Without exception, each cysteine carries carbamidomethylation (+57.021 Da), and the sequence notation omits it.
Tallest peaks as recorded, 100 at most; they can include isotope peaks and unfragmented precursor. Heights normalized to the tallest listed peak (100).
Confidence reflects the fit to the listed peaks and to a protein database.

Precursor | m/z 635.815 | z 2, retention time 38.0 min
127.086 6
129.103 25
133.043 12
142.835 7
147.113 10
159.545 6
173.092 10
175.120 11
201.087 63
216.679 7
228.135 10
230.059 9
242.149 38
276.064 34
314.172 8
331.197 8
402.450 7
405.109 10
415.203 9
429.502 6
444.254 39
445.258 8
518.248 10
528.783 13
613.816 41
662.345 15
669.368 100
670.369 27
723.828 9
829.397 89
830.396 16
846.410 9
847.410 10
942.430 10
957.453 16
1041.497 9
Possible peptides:
1) AELQCPQPATR, probability 99%
Mods: only the fixed ones
Elemental formula: C52H87N17O18S
Intensity explained: 62%
Bond coverage: 6 of 10
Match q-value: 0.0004
Precursor neutral mass: 1269.615 Da
Order taken from the database: A1-E2, P6-Q7, P8-T10
Assignments: 133.043 (imm C(cam)) | 173.092 (a2) | 175.120 (y1) | 201.087 (b2) | 242.149 (internal LQ) | 314.172 (b3) | 415.203 (y7++) | 444.254 (y4) | 445.258 (y4 isotope) | 669.368 (y6) | 670.369 (y6 isotope) | 829.397 (y7) | 830.396 (y7 isotope) | 957.453 (y8)

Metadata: Sample organism: Macaca mulatta. Pharmacoproteomics of rhesus macaque cerebrospinal fluid after a single oral dose of the BACE inhibitor MBI-4 or vehicle, to find in vivo BACE1 substrates. CSF was sampled before dosing and at 12 and 24 h after dosing, with three animals per dose level. Experimental condition: material: cerebrospinal fluid. Proteins were cut into peptides with trypsin. Note that the data were acquired on Q Exactive with HCD fragmentation.